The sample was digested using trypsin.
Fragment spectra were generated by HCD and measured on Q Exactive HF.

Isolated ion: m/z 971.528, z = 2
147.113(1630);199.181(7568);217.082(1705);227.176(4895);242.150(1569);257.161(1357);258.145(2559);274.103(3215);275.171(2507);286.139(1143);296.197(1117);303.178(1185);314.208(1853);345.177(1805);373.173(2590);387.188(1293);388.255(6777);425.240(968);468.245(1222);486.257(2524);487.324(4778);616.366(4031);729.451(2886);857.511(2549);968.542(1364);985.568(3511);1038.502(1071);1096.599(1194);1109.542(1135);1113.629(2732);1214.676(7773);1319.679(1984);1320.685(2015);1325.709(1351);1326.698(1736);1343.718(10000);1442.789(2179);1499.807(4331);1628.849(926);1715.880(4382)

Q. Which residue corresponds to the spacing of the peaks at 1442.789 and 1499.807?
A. The observed gap, 57.018, agrees with the residue mass of glycine (G), 57.021.

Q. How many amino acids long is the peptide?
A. Residue count: 17.

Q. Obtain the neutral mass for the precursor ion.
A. 1941.041 Da, calculated as (m/z − 1.00728) × 2.

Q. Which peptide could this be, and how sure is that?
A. IISEGVETQQQLEVLQK
Estimated confidence: 0.99

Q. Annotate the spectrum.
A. 147.113 is y1, 199.181 is a2, 217.082 is internal SE, 227.176 is b2, 242.150 is internal QL, 257.161 is y2-H2O, 258.145 is y2-NH3, 274.103 is internal SEG, 275.171 is y2, 286.139 is internal EGV, 296.197 is b3-H2O, 314.208 is b3, 373.173 is internal SEGV, 387.188 is internal ISEG, 388.255 is y3, 425.240 is b4-H2O, 487.324 is y4, 616.366 is y5, 729.451 is y6, 857.511 is y7, 968.542 is y8-NH3, 985.568 is y8, 1096.599 is y9-NH3, 1113.629 is y9, 1214.676 is y10, 1325.709 is y11-H2O, 1326.698 is b12, 1343.718 is y11, 1442.789 is y12, 1499.807 is y13, 1628.849 is y14, 1715.880 is y15

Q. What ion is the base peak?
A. The annotation at m/z 1343.718 is y11, which stands for the last 11 residues (ETQQQLEVLQK), charge 1+.

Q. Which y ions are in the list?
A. y1, y2, y3, y4, y5, y6, y7, y8, y9, y10, y11, y12, y13, y14 and y15.

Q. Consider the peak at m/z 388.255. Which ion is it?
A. The signal at m/z 388.255 corresponds to y3, namely the last 3 residues (LQK), charge 1+.